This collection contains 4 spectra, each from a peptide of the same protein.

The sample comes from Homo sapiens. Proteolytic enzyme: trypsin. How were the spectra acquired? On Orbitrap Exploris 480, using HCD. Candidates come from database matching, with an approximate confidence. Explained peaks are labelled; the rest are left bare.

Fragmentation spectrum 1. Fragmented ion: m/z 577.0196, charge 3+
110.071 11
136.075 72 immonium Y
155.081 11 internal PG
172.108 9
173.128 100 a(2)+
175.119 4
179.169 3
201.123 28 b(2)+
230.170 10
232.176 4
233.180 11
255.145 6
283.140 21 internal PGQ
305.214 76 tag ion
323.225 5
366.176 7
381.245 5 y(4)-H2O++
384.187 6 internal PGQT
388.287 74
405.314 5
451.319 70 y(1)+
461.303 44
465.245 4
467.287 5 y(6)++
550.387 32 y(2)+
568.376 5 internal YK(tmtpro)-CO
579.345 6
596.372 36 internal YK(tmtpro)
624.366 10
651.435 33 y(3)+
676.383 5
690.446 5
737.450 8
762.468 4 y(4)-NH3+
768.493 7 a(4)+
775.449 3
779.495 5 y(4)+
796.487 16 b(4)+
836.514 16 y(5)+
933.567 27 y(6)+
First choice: SIYK(tmtpro)PGQTVK(tmtpro)
Posterior probability: 0.99

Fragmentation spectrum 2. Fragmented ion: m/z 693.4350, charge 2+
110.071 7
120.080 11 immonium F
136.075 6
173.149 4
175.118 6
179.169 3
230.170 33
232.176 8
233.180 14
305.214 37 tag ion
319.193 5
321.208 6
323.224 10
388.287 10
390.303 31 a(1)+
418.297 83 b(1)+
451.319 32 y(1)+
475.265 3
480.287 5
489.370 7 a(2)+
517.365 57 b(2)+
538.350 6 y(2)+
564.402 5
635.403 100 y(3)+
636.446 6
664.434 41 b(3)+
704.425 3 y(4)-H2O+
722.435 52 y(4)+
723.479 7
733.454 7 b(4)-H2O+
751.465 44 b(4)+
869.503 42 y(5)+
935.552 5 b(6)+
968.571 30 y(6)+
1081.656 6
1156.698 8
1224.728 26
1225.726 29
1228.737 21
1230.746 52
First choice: (tmtpro)-LVFSPSK(tmtpro)
Posterior probability: 0.99

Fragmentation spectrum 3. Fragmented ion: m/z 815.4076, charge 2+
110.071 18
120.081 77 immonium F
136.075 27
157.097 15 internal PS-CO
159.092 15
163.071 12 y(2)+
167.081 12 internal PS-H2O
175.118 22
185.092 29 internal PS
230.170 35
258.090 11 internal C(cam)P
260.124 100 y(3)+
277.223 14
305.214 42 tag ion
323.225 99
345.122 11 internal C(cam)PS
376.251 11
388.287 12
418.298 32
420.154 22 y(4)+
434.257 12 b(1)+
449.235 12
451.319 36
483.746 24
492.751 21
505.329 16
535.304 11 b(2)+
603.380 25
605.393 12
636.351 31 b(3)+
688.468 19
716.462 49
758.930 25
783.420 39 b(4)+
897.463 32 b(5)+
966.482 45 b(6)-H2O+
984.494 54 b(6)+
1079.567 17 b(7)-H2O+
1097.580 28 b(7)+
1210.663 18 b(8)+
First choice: (tmtpro)-ETTFNSLLC(cam)PSG
Posterior probability: 0.99

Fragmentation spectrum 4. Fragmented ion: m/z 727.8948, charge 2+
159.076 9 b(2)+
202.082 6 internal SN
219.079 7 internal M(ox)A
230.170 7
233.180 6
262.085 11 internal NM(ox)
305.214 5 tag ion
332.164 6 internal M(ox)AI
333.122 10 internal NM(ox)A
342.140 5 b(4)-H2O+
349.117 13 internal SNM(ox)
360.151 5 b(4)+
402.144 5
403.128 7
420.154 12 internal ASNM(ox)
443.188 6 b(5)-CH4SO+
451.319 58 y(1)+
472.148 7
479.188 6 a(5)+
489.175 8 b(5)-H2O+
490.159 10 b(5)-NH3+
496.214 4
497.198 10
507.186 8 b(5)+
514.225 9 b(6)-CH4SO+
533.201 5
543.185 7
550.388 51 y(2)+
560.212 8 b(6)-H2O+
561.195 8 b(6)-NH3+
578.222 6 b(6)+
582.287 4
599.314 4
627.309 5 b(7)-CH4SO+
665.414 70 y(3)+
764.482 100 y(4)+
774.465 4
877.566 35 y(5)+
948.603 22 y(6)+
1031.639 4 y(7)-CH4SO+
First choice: SASNM(ox)AIVDVK(tmtpro)
Posterior probability: 0.99

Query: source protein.
Alpha-2-macroglobulin (A2M, P01023).

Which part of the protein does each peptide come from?
SIYKPGQTVK (136-145), LVFSPSK (450-456), ETTFNSLLCPSG (913-924), SASNMAIVDVK (1374-1384).

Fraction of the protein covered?
Coverage: 40 of 1474 residues, 3%.